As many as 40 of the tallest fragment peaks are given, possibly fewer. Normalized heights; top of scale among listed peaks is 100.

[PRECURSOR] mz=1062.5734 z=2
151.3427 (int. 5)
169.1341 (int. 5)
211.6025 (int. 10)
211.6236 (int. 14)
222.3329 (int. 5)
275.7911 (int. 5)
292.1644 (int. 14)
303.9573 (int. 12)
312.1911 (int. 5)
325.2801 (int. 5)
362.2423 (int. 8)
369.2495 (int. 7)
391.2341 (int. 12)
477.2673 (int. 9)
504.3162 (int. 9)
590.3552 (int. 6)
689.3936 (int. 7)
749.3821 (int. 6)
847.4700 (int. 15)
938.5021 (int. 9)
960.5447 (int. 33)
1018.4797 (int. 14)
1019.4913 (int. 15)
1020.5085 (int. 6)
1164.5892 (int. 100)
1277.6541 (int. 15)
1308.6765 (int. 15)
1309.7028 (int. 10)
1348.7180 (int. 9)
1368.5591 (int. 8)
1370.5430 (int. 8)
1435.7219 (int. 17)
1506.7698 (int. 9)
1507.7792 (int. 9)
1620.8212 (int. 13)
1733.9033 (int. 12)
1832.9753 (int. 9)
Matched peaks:
* 292.1644 = b_2
* 362.2423 = y_3
* 391.2341 = b_3
* 477.2673 = y_4
* 504.3162 = b_4
* 590.3552 = y_5
* 689.3936 = b_6
* 847.4700 = b_8
* 938.5021 = y_8
* 960.5447 = b_9
* 1164.5892 = y_10
* 1277.6541 = y_11
* 1348.7180 = y_12
* 1435.7219 = y_13
* 1506.7698 = y_14
* 1507.7792 = y_14 M+1
* 1620.8212 = y_15
* 1733.9033 = y_16
* 1832.9753 = y_17
Peptide: YKVLNASAIPEGQYIDSKK
Assignment confidence: 99%
Mods: none | Formula: C96H154N24O30 | Mass error: +2.8 ppm | Intensity explained: 67% | Cleavages seen: 12 of 18 | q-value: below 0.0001 | Protein: Myosin-2 (Myh2, G3UW82) | Taxon: Mus musculus | Stretches of unproven order: Y1-K2, P10-E11, G12-Y14, S17-K19

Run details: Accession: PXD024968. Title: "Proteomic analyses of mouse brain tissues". The sample under study is from Mus musculus. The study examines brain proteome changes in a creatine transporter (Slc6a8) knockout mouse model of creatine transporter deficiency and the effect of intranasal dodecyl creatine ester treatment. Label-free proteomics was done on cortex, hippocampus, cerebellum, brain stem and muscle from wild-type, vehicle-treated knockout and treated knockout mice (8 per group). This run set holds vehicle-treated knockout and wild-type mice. Cleaved with trypsin. Fragmentation: HCD; instrument: Q Exactive HF.